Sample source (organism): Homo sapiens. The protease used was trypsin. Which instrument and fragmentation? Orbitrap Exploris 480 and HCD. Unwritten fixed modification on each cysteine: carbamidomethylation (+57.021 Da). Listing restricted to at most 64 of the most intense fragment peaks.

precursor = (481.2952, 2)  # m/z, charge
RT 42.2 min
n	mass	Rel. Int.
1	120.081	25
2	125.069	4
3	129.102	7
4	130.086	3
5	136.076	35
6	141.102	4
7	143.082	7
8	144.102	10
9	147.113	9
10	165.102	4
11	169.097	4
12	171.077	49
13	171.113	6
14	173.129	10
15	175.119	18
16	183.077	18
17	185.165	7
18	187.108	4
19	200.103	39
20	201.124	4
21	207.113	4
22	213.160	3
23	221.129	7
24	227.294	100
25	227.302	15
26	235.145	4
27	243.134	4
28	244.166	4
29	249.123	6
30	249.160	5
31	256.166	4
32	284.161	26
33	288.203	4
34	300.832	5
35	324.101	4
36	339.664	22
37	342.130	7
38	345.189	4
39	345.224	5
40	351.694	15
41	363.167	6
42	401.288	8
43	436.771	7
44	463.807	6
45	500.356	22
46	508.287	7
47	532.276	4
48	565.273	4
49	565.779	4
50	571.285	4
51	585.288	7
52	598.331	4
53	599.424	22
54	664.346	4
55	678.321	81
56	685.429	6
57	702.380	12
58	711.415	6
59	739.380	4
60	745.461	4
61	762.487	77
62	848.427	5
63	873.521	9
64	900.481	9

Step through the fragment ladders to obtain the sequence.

The neutral mass calculated from the precursor m/z 481.2952 and charge 2+ is 960.576 Da.

y ladder, starting at 19.018 for water plus a proton, read from the C-terminus:
y1 175.119: +156.101 = R
y2 288.203: +113.084 = L/I
y3 401.288: +113.085 = L/I
y4 500.356: +99.068 = V
y5 599.424: +99.068 = V
y6 762.487: +163.063 = Y
The gap from the last y ion to the whole peptide (MH+) is 199.10, which corresponds to a gap, perhaps A + Q

b ladder, read from the N-terminal end, beginning with a proton (1.007):
b2 200.103: +199.096 = a gap, perhaps A + Q
b3 363.167: +163.064 = Y

So far the sequence reads [gap 199.096]YVVLLR, with masses in place of the unread parts. I and L are not distinguished.

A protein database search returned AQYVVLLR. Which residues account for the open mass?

199.096: AQ, 199.096 by calculation
The peptide's calculated mass is 960.576 Da.

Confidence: 99%
What each peak is: 762.487 y6, 200.103 b2, 136.076 immonium Y, 500.356 y4, 599.424 y5, 183.077 b2-NH3, 175.119 y1, 873.521 y7-NH3, 401.288 y3, 363.167 b3, 288.203 y2, 745.461 y6-NH3